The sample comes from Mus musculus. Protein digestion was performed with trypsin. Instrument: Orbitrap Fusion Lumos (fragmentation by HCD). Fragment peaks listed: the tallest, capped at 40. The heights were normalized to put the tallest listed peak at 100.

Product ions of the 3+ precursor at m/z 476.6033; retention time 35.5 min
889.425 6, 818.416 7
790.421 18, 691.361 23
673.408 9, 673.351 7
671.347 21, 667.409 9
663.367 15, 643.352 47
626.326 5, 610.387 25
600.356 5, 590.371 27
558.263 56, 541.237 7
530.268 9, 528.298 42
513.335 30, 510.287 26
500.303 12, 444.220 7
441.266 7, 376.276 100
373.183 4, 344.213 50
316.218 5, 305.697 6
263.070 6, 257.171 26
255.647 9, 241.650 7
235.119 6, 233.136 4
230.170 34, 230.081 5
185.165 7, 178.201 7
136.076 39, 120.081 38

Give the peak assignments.
120.081 imm F, 230.170 tag ion, 235.119 internal PH, 257.171 y2^2, 305.697 y3^2, 373.183 b3, 376.276 y1, 444.220 b4, 513.335 y2, 530.268 a5, 541.237 b5-NH3, 558.263 b5, 610.387 y3, 643.352 a6, 671.347 b6, 790.421 a7, 818.416 b7

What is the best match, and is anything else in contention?
RDTANLFPHK[+229.1629]
Estimated probability: 99%

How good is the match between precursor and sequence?
Theoretical m/z = 476.6034, thus error = -0.2 ppm.

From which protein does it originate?
Ceruloplasmin (Cp, Q61147), residues 667 to 676.

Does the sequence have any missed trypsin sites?
Missed after R1; count 1.

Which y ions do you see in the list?
y1, y2 and y3.